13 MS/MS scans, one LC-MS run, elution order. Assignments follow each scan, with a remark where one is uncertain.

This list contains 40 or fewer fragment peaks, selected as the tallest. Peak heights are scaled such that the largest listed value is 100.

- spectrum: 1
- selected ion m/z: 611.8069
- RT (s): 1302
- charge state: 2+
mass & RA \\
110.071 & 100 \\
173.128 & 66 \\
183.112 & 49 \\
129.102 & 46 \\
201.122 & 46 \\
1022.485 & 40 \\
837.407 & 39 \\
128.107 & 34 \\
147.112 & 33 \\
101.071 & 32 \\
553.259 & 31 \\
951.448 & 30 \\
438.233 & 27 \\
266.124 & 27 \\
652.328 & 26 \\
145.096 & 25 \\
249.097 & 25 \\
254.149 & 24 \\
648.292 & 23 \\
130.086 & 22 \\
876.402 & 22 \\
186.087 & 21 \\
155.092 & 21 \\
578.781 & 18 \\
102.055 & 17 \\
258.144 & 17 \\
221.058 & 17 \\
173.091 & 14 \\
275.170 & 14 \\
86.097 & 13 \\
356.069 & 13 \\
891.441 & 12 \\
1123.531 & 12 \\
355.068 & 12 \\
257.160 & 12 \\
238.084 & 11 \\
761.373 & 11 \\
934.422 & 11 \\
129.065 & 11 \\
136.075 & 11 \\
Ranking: unidentified

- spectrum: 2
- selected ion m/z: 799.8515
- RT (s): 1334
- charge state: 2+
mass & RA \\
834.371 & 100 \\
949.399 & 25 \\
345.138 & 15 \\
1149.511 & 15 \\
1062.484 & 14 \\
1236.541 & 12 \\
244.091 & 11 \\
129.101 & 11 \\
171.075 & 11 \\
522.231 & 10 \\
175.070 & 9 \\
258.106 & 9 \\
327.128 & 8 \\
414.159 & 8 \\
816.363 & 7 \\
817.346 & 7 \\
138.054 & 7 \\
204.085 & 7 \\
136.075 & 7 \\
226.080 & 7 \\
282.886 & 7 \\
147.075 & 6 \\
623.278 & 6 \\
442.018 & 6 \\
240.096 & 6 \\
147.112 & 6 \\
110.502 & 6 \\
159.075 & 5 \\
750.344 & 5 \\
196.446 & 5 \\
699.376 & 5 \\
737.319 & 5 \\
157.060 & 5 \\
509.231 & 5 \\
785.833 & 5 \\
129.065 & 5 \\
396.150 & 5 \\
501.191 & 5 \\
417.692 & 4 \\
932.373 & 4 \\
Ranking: none found

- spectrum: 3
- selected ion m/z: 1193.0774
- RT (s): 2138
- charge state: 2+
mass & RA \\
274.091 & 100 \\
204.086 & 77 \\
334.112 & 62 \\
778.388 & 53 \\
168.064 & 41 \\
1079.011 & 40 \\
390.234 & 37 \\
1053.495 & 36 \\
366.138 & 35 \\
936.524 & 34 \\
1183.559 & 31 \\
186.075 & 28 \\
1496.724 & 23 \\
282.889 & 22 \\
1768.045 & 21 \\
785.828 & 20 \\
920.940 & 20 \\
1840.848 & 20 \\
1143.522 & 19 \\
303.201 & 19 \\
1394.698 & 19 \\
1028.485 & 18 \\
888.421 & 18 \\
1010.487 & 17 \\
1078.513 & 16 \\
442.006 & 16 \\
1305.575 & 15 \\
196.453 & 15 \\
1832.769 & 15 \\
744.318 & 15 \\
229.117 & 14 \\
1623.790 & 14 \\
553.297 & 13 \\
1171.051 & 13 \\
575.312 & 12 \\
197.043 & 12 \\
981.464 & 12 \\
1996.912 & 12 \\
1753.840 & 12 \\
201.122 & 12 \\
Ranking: no peptide assigned

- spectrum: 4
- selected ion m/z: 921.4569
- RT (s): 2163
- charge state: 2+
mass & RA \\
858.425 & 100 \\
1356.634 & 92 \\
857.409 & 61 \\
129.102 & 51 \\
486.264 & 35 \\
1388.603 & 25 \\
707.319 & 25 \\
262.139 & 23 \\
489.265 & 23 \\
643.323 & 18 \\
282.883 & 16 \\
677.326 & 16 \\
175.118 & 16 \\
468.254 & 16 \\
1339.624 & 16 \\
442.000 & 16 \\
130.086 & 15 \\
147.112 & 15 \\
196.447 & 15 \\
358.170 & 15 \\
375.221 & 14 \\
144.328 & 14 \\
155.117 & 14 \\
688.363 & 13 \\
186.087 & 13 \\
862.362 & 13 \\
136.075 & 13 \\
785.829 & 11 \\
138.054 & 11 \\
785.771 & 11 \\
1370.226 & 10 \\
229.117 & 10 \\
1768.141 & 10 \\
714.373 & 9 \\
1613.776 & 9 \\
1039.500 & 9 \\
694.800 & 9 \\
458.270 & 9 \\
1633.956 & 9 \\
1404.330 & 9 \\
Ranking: no reliable match

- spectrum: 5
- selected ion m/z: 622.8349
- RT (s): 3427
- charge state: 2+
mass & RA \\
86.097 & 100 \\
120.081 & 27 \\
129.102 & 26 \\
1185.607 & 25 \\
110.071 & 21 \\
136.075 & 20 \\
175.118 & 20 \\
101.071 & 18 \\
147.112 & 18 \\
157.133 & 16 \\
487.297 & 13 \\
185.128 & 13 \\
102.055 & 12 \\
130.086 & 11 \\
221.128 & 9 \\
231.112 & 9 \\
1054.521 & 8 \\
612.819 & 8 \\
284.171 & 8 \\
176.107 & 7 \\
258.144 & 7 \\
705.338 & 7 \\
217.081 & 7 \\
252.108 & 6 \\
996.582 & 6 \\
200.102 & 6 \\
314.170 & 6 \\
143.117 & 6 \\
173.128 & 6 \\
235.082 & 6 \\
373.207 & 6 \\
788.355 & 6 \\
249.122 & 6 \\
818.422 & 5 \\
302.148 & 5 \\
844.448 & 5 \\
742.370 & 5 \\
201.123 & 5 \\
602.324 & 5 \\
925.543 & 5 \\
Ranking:
#1 LAELLSSSAPEK (85%)
#2 something else (15%)
Monoisotopic mass: 1243.6660 Da
Error: -8.6 ppm
Protein: non-specific serine/threonine protein kinase (MAST2, A0A671W6W1)
Explained peaks:
86.097 → imm L/I
129.102 → y1-H2O
147.112 → y1
157.133 → a2
185.128 → b2
102.055 → imm E
130.086 → y1-NH3
258.144 → y2-H2O
705.338 → y7
314.170 → b3
373.207 → y3
818.422 → y8

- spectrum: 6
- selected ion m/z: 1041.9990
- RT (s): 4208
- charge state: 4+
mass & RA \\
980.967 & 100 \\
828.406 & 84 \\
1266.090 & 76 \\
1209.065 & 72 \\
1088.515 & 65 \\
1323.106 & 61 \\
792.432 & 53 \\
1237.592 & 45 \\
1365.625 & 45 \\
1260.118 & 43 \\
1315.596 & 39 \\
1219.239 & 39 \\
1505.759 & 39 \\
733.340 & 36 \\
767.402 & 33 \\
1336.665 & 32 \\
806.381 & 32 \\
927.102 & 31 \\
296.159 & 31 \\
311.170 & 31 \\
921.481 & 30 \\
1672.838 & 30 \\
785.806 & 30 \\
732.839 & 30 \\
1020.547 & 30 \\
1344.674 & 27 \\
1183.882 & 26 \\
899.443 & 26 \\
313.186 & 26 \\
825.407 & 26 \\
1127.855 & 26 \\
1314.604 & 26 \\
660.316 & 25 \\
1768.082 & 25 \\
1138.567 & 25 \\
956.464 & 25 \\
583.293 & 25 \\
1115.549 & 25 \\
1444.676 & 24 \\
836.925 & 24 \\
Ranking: no confident match

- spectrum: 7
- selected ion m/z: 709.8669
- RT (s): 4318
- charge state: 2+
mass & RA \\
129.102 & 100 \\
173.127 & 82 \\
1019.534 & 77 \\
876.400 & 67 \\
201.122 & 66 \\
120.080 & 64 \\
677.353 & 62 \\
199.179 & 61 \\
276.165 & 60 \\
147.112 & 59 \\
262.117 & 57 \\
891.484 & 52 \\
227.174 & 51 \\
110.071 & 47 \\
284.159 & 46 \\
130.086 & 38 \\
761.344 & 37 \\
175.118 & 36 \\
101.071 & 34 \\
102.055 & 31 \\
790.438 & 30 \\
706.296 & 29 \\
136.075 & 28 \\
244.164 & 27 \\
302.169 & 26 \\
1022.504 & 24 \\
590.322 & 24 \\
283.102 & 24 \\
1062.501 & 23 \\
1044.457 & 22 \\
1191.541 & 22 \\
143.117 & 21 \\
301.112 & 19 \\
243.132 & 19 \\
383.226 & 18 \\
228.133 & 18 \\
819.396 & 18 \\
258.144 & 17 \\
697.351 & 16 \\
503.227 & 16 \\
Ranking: unidentified
Seems to contain ions of: SITVQTISGTGSLR, charge 2, m/z 710.39; its peaks: y1 175.118, b2 201.122, b3 302.169, y6 590.322, y7 677.353, y8 790.438, y9 891.484

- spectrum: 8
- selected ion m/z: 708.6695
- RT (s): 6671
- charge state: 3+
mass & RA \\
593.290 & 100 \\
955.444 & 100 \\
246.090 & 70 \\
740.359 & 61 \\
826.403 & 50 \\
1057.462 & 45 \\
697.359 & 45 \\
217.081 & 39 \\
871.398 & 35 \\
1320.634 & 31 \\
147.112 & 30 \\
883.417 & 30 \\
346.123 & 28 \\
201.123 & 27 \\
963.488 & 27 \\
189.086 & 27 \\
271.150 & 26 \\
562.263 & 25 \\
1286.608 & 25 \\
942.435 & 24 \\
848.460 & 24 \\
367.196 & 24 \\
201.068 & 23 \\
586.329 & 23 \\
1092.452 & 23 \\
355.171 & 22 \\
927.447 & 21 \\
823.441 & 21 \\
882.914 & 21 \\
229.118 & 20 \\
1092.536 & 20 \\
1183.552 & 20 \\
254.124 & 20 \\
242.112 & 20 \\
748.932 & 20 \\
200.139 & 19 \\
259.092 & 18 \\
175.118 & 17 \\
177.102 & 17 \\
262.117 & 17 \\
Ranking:
#1 MNLSEEVDLEDYVARPDK as its M+1 isotope (90%)
Monoisotopic mass: 2121.9888 Da
Explained peaks:
246.090 → b2
1320.634 → y11
147.112 → y1
883.417 → b15++ 13C
963.488 → y8
848.460 → y7
586.329 → y5
882.914 → b15++
1092.536 → y9

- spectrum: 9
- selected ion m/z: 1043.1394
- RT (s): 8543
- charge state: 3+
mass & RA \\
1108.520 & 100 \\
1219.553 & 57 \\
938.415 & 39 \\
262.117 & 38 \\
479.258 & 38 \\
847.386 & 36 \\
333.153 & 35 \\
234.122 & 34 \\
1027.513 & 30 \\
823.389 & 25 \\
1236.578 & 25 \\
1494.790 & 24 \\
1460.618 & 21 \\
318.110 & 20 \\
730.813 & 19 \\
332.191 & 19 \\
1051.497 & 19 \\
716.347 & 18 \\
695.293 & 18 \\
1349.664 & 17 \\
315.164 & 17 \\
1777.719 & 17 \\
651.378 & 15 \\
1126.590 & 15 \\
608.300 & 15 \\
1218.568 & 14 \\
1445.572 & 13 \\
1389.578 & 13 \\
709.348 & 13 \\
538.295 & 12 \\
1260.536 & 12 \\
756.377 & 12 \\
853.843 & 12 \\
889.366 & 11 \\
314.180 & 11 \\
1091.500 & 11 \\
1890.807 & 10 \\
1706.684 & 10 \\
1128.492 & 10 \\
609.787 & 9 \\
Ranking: unassigned

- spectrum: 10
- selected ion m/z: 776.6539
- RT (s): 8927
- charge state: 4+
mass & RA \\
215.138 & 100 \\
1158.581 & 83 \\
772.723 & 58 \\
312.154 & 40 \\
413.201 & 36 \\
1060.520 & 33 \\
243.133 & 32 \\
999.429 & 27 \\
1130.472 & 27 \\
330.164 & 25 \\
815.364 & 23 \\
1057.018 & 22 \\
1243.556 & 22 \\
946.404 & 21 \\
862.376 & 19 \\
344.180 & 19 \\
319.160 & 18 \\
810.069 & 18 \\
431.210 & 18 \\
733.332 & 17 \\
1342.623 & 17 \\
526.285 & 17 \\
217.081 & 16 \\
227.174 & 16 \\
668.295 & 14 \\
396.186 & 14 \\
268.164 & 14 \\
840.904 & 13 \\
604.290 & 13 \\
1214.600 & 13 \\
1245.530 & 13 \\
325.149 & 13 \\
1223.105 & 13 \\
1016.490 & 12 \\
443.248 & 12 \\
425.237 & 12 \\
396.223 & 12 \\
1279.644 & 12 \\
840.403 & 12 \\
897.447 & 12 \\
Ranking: unassigned

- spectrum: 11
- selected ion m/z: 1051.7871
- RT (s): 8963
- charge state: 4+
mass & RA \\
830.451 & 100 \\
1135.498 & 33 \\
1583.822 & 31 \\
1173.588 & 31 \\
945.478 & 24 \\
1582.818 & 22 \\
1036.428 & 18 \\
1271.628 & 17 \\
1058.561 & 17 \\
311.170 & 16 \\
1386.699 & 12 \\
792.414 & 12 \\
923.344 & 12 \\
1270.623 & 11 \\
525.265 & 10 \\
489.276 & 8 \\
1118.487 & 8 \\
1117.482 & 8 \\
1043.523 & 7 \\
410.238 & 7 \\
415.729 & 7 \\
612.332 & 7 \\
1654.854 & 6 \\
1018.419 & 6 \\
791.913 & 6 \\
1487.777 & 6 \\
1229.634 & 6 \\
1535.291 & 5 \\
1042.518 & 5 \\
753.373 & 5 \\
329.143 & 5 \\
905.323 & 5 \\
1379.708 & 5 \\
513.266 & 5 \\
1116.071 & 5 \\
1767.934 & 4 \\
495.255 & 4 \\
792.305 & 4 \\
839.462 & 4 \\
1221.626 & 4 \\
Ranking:
#1 LYRFSNLSTSTALEKFALNMTHGHGYSSDRPFLISSR (60%)
#2 something else (40%)
Explained peaks:
1583.822 → b14
1173.588 → y21++
792.414 → b14++
410.238 → y7++

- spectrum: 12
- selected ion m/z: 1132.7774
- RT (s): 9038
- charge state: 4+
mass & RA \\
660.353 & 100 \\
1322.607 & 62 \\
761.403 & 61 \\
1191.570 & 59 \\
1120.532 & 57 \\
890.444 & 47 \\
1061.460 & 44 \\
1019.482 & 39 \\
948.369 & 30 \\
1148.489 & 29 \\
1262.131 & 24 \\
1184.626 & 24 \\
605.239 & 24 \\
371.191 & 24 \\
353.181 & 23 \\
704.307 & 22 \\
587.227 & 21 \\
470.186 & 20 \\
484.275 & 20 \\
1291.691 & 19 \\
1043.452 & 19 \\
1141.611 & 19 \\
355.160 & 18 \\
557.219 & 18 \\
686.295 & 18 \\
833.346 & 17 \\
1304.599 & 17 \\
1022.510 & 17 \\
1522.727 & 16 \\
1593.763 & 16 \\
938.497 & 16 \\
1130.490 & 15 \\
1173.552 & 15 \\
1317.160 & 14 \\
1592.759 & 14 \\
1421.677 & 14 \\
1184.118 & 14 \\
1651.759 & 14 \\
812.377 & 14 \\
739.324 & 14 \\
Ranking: not identified

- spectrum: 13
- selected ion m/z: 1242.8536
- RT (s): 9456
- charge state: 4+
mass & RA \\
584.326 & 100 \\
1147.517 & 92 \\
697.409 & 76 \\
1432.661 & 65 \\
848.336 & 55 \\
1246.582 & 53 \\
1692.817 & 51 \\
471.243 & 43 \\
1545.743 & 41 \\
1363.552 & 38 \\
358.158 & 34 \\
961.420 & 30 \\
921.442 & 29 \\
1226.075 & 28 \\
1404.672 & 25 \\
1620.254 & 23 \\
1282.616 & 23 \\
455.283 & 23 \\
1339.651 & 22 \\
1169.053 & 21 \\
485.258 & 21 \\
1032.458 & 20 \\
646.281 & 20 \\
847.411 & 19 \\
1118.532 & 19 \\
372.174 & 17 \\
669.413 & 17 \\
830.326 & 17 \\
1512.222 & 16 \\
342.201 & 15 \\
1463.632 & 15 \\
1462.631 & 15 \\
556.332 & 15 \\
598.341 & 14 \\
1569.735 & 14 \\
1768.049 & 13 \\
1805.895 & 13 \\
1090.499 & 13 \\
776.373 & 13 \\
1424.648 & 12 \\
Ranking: none found

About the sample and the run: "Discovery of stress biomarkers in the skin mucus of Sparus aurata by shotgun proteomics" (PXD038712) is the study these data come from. Species of origin: Sparus aurata. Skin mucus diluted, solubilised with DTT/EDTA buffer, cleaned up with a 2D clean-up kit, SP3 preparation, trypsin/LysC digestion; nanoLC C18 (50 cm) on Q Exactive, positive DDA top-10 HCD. Sample details: material: skin mucus; treatment: hypoxia. For digestion, trypsin was used. Which instrument? Q Exactive.